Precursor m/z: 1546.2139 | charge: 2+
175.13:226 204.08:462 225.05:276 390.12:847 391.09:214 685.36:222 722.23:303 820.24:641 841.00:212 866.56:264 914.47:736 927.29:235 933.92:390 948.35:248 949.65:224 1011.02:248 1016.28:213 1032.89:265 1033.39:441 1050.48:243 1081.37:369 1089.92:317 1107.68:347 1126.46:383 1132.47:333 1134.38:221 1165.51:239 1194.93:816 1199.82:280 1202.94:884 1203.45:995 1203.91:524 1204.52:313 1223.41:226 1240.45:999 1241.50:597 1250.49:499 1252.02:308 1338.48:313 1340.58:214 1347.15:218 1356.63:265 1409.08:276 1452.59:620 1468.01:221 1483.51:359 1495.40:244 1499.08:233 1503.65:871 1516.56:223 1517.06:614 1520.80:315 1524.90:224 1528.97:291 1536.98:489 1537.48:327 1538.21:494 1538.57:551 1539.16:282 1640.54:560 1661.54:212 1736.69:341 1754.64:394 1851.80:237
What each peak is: y1 +R at 175.13 | y3 +NT at 390.12 | y6 +C[Carbamidomethyl]GD at 722.23 | y8 +LL at 948.35 | y10 +YE at 1240.45 | y12 +KD at 1483.51 | y13^2+ +R at 820.24 | y14 +D at 1754.64 | y18^2+ at 1089.92 | y20^2+ +NL at 1203.45 | b2 +HS at 225.05 | b8 at 914.47 | b13 at 1452.59 | b15 +RK at 1736.69 | b16 +D at 1851.80 | y10-NH3 at 1223.41 | parent-H2O^2+ at 1536.98 | y3 isotope at 391.09 | y10 isotope at 1241.50
Possible identities:
1) HSTVFDNLPNPDDRKDYELLC[Carbamidomethyl]GDNTR	almost certain, 99%
Mods: carbamidomethylation on C21 | Formula: C130H199N39O47S | Monoisotopic mass: 3090.4101 Da | Backbone bonds with an ion: 12 of 25 | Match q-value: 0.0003

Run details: Proteins were proteolysed with trypsin. Fragmentation type: HCD. Fragment masses are of low resolution, good to about 0.5 m/z.